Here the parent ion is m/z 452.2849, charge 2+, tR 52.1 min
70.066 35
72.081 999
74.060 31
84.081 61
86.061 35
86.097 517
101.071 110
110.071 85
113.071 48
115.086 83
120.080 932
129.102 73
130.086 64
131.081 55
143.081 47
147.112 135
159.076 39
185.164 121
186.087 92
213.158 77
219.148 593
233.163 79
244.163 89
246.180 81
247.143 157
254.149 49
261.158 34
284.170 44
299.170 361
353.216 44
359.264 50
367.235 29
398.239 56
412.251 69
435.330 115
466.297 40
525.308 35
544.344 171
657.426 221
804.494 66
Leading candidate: VFLGQLVK (0.99)
Elemental formula: C44H74N10O10; Calculated mass: 902.5589 Da; Share of listed intensity explained: 86%; Bond coverage: 7 of 7; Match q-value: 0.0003; Observed mass: 902.555 Da; Order not shown by the fragments: none
Fragment annotation:
  72.08 immonium V
  84.08 immonium K-NH3
  86.10 immonium L/I
  101.07 immonium Q
  120.08 immonium F
  129.10 y1-H2O
  130.09 y1-NH3
  147.11 y1
  185.16 internal LV-CO
  186.09 internal GQ
  213.16 internal LV
  219.15 a2
  233.16 internal FL-CO
  244.16 y4++
  246.18 y2
  247.14 b2
  261.16 internal FL
  299.17 internal LGQ
  359.26 y3
  398.24 internal GQLV
  412.25 internal LGQL
  544.34 y5
  657.43 y6
  804.49 y7

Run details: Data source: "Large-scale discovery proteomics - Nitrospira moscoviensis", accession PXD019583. Taxon: Nitrospira moscoviensis. Sample conditions: run type: fraction series; strain: M-1; genome: NZ_CP011801.1; material: cells; medium: NOB mineral salts medium with nitrite; setting: membrane bioreactor, steady state; extract: soluble protein fraction, high pH reversed-phase fractionated; fraction: high pH fraction 7. Protease for the digest: trypsin. The instrument was Q Exactive.